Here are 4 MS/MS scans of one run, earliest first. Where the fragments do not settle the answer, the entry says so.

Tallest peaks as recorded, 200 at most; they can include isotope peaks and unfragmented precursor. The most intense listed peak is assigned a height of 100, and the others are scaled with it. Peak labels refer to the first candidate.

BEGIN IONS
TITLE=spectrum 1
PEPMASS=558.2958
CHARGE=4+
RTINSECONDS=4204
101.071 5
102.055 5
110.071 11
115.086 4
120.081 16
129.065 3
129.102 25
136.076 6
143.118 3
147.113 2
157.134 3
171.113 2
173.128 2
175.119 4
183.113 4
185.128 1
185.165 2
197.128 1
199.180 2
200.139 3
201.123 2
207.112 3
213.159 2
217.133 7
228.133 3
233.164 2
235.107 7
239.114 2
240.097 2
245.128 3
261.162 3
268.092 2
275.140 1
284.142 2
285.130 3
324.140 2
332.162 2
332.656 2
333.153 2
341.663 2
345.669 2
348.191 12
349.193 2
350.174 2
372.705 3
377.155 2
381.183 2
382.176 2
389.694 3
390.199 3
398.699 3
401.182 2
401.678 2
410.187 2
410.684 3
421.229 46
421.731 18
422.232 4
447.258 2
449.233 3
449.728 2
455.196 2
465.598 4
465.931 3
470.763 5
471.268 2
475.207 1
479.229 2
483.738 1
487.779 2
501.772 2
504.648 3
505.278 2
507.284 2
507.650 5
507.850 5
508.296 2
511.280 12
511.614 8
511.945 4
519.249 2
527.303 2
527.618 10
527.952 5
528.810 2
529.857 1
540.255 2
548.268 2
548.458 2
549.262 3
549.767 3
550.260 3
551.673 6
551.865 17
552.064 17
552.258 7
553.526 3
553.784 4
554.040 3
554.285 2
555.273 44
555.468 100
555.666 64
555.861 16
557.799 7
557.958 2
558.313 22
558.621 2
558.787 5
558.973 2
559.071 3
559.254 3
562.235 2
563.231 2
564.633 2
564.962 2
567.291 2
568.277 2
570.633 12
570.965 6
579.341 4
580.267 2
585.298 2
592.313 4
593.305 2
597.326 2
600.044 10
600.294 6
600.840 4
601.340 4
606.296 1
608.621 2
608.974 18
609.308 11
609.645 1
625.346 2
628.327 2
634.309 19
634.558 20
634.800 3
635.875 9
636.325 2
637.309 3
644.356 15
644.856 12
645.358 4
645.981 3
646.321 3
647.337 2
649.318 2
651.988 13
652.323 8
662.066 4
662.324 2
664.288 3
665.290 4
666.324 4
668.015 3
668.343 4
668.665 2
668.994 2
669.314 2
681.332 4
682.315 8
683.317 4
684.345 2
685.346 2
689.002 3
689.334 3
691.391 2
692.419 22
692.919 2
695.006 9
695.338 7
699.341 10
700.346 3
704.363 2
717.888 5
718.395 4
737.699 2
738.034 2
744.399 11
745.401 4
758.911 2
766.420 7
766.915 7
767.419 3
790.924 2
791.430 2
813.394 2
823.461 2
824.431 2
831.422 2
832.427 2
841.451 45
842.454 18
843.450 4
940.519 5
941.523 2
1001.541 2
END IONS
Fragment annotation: 101.071 is a1, 102.055 is imm E, 120.081 is imm F, 175.119 is y1, 200.139 is a2, 228.133 is b2, 332.162 is PFS internal, 341.663 is b6-NH3++, 348.191 is SFL internal, 349.193 is SFL internal iso1, 350.174 is b6++, 372.705 is y6++, 382.176 is FSF internal, 389.694 is b7-H2O++, 390.199 is b7-H2O++ iso1, 398.699 is b7++, 421.229 is y7++, 421.731 is y7++ iso1, 422.232 is y7++ iso2, 447.258 is SFLV internal, 470.763 is y8++, 471.268 is y8++ iso1, 479.229 is PFSF internal, 511.280 is y13+++, 511.614 is y13+++ iso1, 511.945 is y13+++ iso2, 519.249 is y4, 527.303 is y9++, 554.040 is p-NH3++++, 567.291 is b5-H2O, 568.277 is b5-NH3, 585.298 is b5, 592.313 is PFSFL internal, 600.840 is y10++, 601.340 is y10++ iso1, 637.309 is b11-NH3++, 644.356 is y11++, 644.856 is y11++ iso1, 645.358 is y11++ iso2, 681.332 is b6-H2O, 682.315 is b6-NH3, 683.317 is b6-NH3 iso1, 699.341 is b6, 700.346 is b6 iso1, 717.888 is y12++, 718.395 is y12++ iso1, 744.399 is y6, 745.401 is y6 iso1, 766.420 is y13++, 824.431 is y7-NH3, 841.451 is y7, 842.454 is y7 iso1, 843.450 is y7 iso2, 940.519 is y8, 941.523 is y8 iso1
Proposed peptide: QVKN(+0.98)NNPFSFLVPPKESQR, 45%; QVKNN(+0.98)NPFSFLVPPKESQR, 40%; QVKNNN(+0.98)PFSFLVPPKESQR, 10%
Too few site-determining ions to place the modification firmly.
Neutral mass: 2229.154 Da

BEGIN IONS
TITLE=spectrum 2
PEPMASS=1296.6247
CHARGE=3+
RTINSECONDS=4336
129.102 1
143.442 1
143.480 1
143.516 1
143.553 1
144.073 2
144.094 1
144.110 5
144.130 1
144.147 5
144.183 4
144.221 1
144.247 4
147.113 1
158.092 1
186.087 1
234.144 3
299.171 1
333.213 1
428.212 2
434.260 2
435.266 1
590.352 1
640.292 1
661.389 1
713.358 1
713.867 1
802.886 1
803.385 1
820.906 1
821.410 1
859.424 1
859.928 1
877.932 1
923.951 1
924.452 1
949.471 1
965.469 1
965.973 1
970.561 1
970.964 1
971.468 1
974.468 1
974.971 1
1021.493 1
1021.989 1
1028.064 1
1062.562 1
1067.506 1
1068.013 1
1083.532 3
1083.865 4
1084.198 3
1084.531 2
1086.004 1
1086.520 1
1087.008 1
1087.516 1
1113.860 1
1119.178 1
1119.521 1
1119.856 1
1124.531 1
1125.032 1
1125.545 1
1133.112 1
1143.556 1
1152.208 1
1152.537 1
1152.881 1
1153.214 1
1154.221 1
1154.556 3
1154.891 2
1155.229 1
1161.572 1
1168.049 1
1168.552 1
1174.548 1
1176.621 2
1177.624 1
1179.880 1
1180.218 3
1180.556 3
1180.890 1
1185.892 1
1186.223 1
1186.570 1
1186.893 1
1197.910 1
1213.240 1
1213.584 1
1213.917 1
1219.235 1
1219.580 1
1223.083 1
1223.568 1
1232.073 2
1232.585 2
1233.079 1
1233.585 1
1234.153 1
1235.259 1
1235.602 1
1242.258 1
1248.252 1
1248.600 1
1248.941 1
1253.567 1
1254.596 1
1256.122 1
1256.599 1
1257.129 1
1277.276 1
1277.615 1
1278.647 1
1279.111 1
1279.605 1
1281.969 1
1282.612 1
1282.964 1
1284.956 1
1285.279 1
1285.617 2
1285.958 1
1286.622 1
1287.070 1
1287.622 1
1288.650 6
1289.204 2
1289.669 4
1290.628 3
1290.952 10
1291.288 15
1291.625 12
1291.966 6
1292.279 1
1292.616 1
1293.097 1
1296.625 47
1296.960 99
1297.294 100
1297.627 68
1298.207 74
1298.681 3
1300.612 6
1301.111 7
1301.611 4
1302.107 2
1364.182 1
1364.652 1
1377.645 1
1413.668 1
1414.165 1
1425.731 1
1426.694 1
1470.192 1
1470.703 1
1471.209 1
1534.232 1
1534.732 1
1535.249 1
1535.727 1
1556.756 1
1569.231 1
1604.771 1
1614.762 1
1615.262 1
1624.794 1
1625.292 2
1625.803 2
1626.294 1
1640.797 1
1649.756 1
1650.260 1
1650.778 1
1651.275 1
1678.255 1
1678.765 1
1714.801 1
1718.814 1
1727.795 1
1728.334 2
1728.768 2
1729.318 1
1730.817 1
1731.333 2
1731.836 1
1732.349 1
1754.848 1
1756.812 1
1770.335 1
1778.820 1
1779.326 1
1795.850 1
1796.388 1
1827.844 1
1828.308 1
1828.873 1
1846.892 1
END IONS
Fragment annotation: -
Proposed peptide: unidentified
Neutral mass: 3886.852 Da

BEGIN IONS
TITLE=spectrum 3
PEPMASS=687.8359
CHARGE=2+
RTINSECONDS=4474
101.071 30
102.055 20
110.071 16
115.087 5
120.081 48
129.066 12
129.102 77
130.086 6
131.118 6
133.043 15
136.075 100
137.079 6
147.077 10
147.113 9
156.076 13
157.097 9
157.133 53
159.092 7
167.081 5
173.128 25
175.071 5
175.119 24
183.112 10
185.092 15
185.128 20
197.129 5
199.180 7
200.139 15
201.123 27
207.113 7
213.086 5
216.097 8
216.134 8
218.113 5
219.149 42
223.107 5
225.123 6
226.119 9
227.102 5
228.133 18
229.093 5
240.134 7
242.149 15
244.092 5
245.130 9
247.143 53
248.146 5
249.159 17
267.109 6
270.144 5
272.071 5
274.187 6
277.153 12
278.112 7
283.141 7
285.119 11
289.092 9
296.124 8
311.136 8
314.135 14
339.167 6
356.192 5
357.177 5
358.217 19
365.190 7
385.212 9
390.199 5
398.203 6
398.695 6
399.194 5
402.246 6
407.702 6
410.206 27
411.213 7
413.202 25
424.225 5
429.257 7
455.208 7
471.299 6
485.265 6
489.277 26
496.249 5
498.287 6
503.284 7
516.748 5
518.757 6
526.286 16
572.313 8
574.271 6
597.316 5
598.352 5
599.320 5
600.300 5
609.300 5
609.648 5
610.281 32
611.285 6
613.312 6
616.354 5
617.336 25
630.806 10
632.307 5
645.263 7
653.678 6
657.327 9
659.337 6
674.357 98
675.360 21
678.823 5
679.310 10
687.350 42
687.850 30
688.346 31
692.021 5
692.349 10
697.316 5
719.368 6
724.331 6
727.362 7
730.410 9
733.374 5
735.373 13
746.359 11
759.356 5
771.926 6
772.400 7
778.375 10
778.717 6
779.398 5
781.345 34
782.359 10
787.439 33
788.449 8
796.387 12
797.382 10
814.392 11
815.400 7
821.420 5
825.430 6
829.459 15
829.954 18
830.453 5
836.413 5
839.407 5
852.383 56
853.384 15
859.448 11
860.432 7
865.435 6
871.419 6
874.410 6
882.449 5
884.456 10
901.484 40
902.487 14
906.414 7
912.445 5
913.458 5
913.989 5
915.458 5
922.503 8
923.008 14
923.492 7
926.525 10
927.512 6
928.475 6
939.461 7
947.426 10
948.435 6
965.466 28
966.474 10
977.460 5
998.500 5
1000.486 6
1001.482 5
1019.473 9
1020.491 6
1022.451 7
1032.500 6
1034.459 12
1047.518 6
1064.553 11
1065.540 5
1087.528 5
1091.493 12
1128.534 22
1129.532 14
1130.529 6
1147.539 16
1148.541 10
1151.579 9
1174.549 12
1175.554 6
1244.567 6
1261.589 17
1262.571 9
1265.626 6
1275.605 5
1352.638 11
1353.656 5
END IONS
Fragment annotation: 102.055 is imm E, 110.071 is imm H, 120.081 is imm F, 136.075 is imm Y, 137.079 is imm Y iso1, 156.076 is y1, 219.149 is a2, 242.149 is LAG internal, 247.143 is b2, 248.146 is b2 iso1, 267.109 is y2-H2O, 285.119 is y2, 356.192 is LAGN internal, 398.203 is y3, 410.206 is b3, 411.213 is b3 iso1, 424.225 is FYL internal, 610.281 is y5, 611.285 is y5 iso1, 724.331 is y6, 781.345 is y7, 852.383 is y8, 853.384 is y8 iso1, 965.466 is y9, 966.474 is y9 iso1, 1128.534 is y10, 1129.532 is y10 iso1, 1130.529 is y10 iso2, 1275.605 is y11
Proposed peptide: VFYLAGNPDIEH, 99%
Chemical formula: C64H91N15O19; Matched intensity: 25%; Backbone bonds with an ion: 10 of 11; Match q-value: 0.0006; Neutral mass: 1373.657 Da

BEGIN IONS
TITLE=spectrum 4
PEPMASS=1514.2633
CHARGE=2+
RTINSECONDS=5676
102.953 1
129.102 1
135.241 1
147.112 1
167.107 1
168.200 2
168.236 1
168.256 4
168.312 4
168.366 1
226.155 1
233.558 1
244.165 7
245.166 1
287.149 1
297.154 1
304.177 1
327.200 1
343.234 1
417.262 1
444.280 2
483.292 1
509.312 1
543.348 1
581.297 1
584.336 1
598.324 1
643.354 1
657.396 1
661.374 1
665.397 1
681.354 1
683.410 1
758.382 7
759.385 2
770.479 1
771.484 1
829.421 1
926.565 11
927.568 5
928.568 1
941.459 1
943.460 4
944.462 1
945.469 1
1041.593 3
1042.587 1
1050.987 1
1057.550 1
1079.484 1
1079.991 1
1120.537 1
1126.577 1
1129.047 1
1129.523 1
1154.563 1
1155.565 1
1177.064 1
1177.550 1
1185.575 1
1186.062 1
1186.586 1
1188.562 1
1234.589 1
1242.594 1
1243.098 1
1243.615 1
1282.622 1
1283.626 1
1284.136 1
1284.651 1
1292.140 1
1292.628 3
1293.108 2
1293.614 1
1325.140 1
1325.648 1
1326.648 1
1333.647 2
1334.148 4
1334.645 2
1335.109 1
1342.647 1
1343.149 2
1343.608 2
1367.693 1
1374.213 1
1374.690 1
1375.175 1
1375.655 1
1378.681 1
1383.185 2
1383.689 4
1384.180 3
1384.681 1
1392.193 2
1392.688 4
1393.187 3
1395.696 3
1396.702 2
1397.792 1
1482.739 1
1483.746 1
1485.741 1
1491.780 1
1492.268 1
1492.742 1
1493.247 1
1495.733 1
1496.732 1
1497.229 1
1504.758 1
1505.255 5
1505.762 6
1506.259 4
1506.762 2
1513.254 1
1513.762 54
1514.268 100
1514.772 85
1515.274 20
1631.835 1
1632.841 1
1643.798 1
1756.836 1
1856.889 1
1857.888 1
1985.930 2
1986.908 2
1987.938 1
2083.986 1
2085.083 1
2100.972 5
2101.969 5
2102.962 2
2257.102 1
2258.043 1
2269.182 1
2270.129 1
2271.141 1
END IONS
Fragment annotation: 129.102 is y1-H2O, 147.112 is y1, 226.155 is y2-H2O, 244.165 is y2, 245.166 is y2 iso1, 287.149 is b2-NH3, 304.177 is b2, 343.234 is y3, 417.262 is b3, 444.280 is y4, 543.348 is y5, 643.354 is b5, 657.396 is y6, 758.382 is b6, 759.385 is b6 iso1, 770.479 is y7, 771.484 is y7 iso1, 829.421 is b7, 926.565 is y9, 927.568 is y9 iso1, 928.568 is y9 iso2, 943.460 is b8, 944.462 is b8 iso1, 945.469 is b8 iso2, 1041.593 is y10, 1042.587 is y10 iso1, 1050.987 is b18++, 1079.484 is b19++, 1079.991 is b19++ iso1, 1120.537 is b20-NH3++, 1126.577 is y21-NH3++, 1129.047 is b20++, 1154.563 is b10, 1155.565 is b10 iso1, 1177.064 is b21-NH3++, 1185.575 is b21++, 1242.594 is b22++, 1243.098 is b22++ iso1, 1282.622 is b11, 1283.626 is b23-NH3++, 1284.136 is b23-NH3++ iso1, 1292.140 is b23++, 1333.647 is b24-H2O++, 1334.148 is b24-NH3++, 1334.645 is b24-NH3++ iso1, 1342.647 is b24++, 1343.149 is b24++ iso1, 1378.681 is b12-NH3, 1383.185 is b25-H2O++, 1383.689 is b25-NH3++, 1384.180 is b25-NH3++ iso1, 1384.681 is b25-NH3++ iso2, 1392.193 is b25++, 1392.688 is b25++ iso1, 1393.187 is b25++ iso2, 1395.696 is b12, 1396.702 is b12 iso1, 1482.739 is b13, 1483.746 is b13 iso1, 1504.758 is p-H2O++, 1505.255 is p-NH3++, 1505.762 is p-NH3++ iso1, 1506.259 is p-NH3++ iso2, 1506.762 is p-NH3++ iso3, 1513.762 is p++, 1514.268 is p++ iso1, 1514.772 is p++ iso2, 1515.274 is p++ iso3, 1631.835 is y15, 1632.841 is y15 iso1, 1856.889 is b16, 1857.888 is b16 iso1, 1985.930 is b17, 2100.972 is b18, 2101.969 is b18 iso1, 2102.962 is b18 iso2, 2269.182 is y21
Proposed peptide: FRLPEDANPNQISC(+57.02)TLEN(+0.98)GVLNVTVPK isolated at M+1, 90%
Chemical formula: C131H212N36O44S; Matched intensity: 88%; Backbone bonds with an ion: 21 of 26; Neutral mass: 3026.512 Da (M+1 peak)

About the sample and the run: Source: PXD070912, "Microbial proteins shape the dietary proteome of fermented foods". Conditions of this sample: material: tempeh; extract: SDS lysate, S-Trap tryptic peptides. The proteins underwent trypsin digestion. Measured on Orbitrap Exploris 480 (HCD).